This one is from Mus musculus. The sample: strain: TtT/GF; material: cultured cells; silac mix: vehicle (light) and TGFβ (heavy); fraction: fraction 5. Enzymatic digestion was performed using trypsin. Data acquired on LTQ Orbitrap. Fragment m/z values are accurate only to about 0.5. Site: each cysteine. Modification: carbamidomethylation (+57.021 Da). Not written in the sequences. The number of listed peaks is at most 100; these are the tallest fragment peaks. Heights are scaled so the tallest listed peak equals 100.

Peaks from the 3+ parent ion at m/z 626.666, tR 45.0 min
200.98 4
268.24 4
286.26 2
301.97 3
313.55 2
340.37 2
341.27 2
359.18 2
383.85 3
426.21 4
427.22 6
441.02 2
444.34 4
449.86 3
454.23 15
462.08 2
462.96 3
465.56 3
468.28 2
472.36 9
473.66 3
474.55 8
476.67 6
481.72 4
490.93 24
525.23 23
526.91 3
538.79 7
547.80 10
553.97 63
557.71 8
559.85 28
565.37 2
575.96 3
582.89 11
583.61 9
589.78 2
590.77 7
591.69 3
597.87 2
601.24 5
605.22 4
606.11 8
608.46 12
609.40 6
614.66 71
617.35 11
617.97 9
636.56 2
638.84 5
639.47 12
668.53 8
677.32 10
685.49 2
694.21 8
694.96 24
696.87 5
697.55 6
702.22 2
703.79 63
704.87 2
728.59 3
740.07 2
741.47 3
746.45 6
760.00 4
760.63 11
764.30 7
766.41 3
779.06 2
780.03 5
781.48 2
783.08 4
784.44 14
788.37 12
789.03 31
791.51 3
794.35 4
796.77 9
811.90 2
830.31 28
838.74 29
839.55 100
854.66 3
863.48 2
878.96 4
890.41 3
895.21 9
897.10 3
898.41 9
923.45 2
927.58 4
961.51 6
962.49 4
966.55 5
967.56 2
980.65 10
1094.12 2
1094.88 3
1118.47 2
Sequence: SLTGIEYK[Label:13C(6)]PVSATGAEDK[Label:13C(6)] (confident)
Formula: C69[13C]12H132N20O30
Bond coverage: 11 of 17
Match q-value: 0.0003
Protein match: Bifunctional glutamate/proline--tRNA ligase (Eprs1, Q8CGC7)
Location: 944-961
Taxon: Mus musculus
Stretches of unproven order: S1-L2, P9-V10, S11-T13, A15-E16, D17-K18
Labelled peaks: 268.24 [y2]; 341.27 [b4-18]; 359.18 [b4]; 454.23 [b5-18]; 468.28 [y4]; 472.36 [b5]; 490.93 [y10^2]; 525.23 [y5]; 547.80 [b10^2]; 557.71 [y11^2]; 601.24 [b6]; 608.46 [y6-18]; 617.97 [b12-18^2]; 639.47 [y12^2]; 668.53 [b13-18^2]; 677.32 [b13^2]; 694.96 [y13-18^2]; 703.79 [y13^2]; 746.45 [b7-18]; 760.63 [y14^2]; 764.30 [b7]; 784.44 [y8]; 789.03 [y15^2]; 839.55 [y16^2]; 898.41 [b8]; 980.65 [y10]